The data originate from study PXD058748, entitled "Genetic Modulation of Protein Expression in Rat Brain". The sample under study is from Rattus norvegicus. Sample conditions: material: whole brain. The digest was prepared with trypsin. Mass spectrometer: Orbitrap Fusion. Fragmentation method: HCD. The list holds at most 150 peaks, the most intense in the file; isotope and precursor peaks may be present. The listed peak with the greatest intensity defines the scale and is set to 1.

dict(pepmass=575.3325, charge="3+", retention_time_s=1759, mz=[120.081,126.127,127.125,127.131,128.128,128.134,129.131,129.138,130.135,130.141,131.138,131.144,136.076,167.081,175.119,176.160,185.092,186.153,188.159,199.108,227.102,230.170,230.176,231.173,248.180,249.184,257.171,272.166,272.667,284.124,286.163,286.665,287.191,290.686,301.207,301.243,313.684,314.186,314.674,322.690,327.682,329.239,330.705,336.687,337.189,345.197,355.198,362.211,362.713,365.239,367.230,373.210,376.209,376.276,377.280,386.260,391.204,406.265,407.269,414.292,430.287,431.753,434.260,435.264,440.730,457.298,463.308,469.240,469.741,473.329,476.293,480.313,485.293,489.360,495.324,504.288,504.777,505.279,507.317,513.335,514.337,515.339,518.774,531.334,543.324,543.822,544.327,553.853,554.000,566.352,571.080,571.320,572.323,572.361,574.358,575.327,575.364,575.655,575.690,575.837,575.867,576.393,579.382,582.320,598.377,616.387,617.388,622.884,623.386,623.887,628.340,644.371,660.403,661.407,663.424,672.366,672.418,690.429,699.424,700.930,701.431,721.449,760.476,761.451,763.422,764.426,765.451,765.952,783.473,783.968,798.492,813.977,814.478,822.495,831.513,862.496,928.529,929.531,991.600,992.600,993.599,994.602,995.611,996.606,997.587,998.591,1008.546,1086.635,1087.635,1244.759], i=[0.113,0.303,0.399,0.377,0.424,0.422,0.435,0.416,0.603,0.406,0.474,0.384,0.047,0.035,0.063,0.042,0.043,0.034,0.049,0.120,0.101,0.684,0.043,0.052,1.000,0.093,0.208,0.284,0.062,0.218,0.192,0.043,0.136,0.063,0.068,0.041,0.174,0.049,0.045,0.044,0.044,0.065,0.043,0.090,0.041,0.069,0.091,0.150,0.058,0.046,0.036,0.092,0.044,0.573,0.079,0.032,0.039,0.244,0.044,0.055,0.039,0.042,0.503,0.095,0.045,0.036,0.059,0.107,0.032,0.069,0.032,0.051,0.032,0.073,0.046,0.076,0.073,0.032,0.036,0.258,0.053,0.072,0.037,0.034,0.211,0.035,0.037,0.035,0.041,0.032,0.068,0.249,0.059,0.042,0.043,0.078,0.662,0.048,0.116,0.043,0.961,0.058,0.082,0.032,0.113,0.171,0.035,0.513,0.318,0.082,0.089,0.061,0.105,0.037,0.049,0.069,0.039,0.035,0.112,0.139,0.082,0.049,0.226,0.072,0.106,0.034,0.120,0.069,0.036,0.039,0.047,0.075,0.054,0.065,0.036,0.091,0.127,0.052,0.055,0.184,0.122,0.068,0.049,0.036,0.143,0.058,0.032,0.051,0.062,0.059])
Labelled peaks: y1 376.276 | y2 513.335 | y2(2+) 257.171 | y3 660.403 | y3(2+) 330.705 | y4 761.451 | y5(2+) 431.753 | b1 301.207 | b2 414.292 | b3 515.339 | b4 616.387 | b5 763.422 | b6 862.496 | y2-H2O 495.324 | b4-H2O 598.377 | b5-CH4SO 699.424 | b6-CH4SO 798.492 | precursor-CH4SO(3+) 554.000 | Imm-F 120.081 | whole tag 230.170 | reporter 126.127 | reporter 127.125 | reporter 127.131 | reporter 128.128 | reporter 128.134 | reporter 129.131 | reporter 129.138 | reporter 130.135 | reporter 130.141 | reporter 131.138 | reporter 131.144 | whole tag 13C 231.173 | y1 13C 377.280 | y2 13C 514.337 | b4 13C 617.388 | y3 13C 661.407 | b5 13C 764.426
Call: [TMT6plex]-ALTTM[Oxidation]VTTFHK[TMT6plex] (confident)
Formula: C72[13C]8H132N16[15N]2O21S; Error: +0.7 ppm; Intensity explained: 40%; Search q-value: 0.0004; From protein: Protein S100-A5 (S100a5, P63083); Measured neutral mass: 1722.976 Da; Stretches of unproven order: none